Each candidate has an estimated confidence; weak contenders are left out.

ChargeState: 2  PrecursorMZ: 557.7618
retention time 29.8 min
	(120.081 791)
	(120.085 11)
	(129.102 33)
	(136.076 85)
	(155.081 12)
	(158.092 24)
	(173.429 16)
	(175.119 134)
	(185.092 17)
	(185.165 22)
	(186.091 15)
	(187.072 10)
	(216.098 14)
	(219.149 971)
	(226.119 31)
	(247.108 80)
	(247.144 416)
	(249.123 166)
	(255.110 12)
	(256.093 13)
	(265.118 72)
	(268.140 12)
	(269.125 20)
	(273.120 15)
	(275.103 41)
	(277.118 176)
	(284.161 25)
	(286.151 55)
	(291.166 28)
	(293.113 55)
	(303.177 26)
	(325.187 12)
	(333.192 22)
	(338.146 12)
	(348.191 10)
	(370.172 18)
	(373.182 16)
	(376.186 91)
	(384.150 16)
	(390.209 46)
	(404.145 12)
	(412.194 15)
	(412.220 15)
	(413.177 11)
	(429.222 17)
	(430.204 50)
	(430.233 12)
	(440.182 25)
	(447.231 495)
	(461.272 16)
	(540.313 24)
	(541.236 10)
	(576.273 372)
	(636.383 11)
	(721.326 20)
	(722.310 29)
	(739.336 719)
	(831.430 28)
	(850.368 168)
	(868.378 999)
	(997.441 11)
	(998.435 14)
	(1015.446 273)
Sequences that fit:
1) VFEYEGSQR (almost certain)
Modifications: none
Molecular formula: C49H71N13O17
Precursor mass error: -0.0 ppm
Share of listed intensity explained: 92%
Bonds covered: 8 of 8
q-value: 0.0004
Measured neutral mass: 1113.509 Da
Interpreted peaks:
ion	m/z
imm F	120.081
imm Y	136.076
y1-NH3	158.092
y1	175.119
EG internal	187.072
SQ internal	216.098
a2	219.149
b2	247.144
FE-CO internal	249.123
GSQ-H2O internal	255.110
EY-CO internal	265.118
GSQ internal	273.120
EY-H2O internal	275.103
FE internal	277.118
y2-NH3	286.151
EY internal	293.113
y2	303.177
a3	348.191
y6^2	370.172
y3-NH3	373.182
b3	376.186
y3	390.209
y4-H2O	429.222
y4-NH3	430.204
FEY internal	440.182
y4	447.231
y5	576.273
y6-H2O	721.326
y6-NH3	722.310
y6	739.336
y7-H2O	850.368
y7	868.378
y8-H2O	997.441
y8	1015.446

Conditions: Proteins were cut into peptides with trypsin. Instrument = Orbitrap Fusion; fragmentation = HCD.